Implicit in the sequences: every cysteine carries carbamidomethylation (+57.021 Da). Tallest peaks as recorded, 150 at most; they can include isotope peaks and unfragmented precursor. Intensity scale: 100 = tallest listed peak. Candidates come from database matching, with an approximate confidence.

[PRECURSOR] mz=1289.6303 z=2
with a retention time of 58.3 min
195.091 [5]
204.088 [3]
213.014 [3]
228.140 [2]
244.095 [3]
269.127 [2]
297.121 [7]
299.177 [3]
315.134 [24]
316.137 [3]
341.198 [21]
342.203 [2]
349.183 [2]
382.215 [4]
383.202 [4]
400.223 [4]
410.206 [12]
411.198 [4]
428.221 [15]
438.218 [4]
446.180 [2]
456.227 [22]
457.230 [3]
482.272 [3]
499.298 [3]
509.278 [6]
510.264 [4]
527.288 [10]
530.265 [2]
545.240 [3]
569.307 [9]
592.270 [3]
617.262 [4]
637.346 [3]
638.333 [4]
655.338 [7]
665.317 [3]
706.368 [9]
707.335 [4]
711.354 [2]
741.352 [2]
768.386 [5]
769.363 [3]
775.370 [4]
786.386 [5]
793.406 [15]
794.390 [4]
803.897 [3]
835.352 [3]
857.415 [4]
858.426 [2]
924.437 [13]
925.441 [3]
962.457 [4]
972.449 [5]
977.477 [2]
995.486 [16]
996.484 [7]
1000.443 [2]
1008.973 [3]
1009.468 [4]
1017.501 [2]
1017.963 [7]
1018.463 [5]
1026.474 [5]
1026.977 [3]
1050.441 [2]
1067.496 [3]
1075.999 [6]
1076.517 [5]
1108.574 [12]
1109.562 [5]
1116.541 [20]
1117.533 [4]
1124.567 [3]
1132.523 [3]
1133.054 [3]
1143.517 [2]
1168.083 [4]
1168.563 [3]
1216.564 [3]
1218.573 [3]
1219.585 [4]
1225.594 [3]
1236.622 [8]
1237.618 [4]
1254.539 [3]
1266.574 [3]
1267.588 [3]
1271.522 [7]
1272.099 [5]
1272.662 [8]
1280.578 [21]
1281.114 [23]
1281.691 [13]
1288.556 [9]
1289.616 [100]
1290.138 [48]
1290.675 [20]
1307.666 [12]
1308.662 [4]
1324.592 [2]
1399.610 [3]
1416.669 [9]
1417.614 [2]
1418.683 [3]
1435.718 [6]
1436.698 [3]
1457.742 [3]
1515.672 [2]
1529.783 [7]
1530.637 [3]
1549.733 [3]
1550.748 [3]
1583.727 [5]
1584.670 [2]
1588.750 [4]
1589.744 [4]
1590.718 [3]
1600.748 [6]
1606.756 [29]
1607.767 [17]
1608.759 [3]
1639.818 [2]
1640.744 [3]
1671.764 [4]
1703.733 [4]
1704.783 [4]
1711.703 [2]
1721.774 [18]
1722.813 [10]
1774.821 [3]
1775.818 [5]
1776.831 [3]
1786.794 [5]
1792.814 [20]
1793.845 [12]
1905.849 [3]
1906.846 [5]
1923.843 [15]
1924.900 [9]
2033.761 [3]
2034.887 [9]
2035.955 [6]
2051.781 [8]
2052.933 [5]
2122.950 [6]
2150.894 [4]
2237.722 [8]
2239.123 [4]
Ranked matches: {"ENALVQMADGNQAQLAMSHLN[Deamidated]GHK": "99%"}
Monoisotopic mass: 2577.2064 Da | Cleavages seen: 21 of 23 | Source protein: Polypyrimidine tract-binding protein 1 (PTBP1, P26599) | Residues whose order the peaks leave open: E1-N2, G22-H23
Peak assignments: int. GH (195.091) | b2 (244.095) | b3-H2O (297.121) | b3 (315.134) | b3 isotope (316.137) | y3 (341.198) | y3 isotope (342.203) | a4 (400.223) | b4-H2O (410.206) | b4 (428.221) | y4 (456.227) | y4 isotope (457.230) | b5-H2O (509.278) | b5-NH3 (510.264) | b5 (527.288) | y5 (569.307) | b6-H2O (637.346) | b6 (655.338) | y6 (706.368) | b7-H2O (768.386) | b7-NH3 (769.363) | y14 2+ (775.370) | b7 (786.386) | y7 (793.406) | y15 2+ (803.897) | b8 (857.415) | b8 isotope (858.426) | y8 (924.437) | y8 isotope (925.441) | y18 2+ (962.457) | b9 (972.449) | y9-H2O (977.477) | y9 (995.486) | y9 isotope (996.484) | y19-NH3 2+ (1017.963) | y19-NH3 2+ isotope (1018.463) | y19 2+ (1026.474) | y19 2+ isotope (1026.977) | y20-NH3 2+ (1067.496) | y20 2+ (1075.999) | y10 (1108.574) | b11 (1143.517) | y22 2+ (1168.083) | b23 2+ (1216.564) | y11-NH3 (1219.585) | y11 (1236.622) | y11 isotope (1237.618) | b12-NH3 (1254.539) | prec-NH3 2+ (1281.114) | prec 2+ (1289.616) | y12 (1307.666) | y12 isotope (1308.662) | b13-H2O (1324.592) | y13-NH3 (1418.683) | y13 (1435.718) | y14 (1549.733) | y14 isotope (1550.748) | b15 (1583.727) | y15-H2O (1588.750) | y15-H2O isotope (1589.744) | y15 (1606.756) | y15 isotope (1607.767) | y15 2nd isotope (1608.759) | y16-NH3 (1704.783) | y16 (1721.774) | y17-H2O (1774.821) | y17-NH3 (1775.818) | y17-NH3 isotope (1776.831) | y17 (1792.814) | y18-H2O (1905.849) | y18-NH3 (1906.846) | y18 (1923.843) | y19-NH3 (2034.887)

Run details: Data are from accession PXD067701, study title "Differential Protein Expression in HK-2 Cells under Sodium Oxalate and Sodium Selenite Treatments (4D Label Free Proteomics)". The specimen is from Homo sapiens. Urea lysis, FASP trypsin digestion; nanoLC (EASY nLC 1200, 30 cm C18, 150 min gradient) on Q Exactive HF-X, data-dependent acquisition, HCD top 60. Conditions of this sample: strain: HK-2; material: cells; treatment: sodium oxalate. Digested with trypsin. Fragmentation | HCD.